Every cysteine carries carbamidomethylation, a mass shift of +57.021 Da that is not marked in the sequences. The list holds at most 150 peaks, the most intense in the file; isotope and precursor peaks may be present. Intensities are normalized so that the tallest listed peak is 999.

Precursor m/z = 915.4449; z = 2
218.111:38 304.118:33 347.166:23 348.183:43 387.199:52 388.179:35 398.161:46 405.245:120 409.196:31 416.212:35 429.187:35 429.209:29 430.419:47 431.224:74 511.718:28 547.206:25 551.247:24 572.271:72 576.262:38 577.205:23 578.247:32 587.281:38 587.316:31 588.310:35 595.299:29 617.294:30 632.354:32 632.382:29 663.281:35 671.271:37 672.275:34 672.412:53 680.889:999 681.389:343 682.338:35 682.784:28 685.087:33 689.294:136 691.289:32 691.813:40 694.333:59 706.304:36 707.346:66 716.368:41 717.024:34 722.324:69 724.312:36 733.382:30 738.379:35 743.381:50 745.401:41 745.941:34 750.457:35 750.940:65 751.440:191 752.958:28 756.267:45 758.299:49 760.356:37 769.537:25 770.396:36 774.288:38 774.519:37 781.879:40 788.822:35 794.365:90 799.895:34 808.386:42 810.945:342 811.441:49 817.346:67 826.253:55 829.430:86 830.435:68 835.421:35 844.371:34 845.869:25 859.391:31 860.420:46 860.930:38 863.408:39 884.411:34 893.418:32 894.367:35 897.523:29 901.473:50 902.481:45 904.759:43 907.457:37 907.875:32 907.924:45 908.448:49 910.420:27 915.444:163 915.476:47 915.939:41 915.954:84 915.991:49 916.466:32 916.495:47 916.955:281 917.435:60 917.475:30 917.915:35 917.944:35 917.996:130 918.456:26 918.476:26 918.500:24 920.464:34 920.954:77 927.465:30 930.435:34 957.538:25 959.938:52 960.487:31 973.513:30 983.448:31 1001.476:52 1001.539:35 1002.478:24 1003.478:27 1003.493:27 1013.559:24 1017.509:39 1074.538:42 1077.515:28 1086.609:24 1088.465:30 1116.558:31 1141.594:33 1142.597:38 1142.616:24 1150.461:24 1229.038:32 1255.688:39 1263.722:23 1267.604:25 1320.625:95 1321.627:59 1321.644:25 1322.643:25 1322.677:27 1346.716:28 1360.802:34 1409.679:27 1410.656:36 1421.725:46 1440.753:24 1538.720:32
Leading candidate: AACSADLQLALESLDPR, fairly high, 90%
Elemental formula: C76H128N22O28S
Monoisotopic mass: 1828.8989 Da
Precursor error: -12.9 ppm
Peak assignments:
- b7, 689.294
- b8, 817.346
- b10, 1001.476
- y3, 387.199
- y6, 716.368
- y15-H2O++, 835.421
- b9, 930.435
- y5, 587.316
- b10 2nd isotope, 1003.478
- b10 isotope, 1002.478
- y9, 1013.559
- y13, 1440.753

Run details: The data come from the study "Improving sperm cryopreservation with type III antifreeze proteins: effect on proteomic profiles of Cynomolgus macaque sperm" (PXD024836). Experimental condition: organism: Macaca fascicularis; material: sperm. The digesting enzyme was trypsin. Spectra were acquired on timsTOF Pro.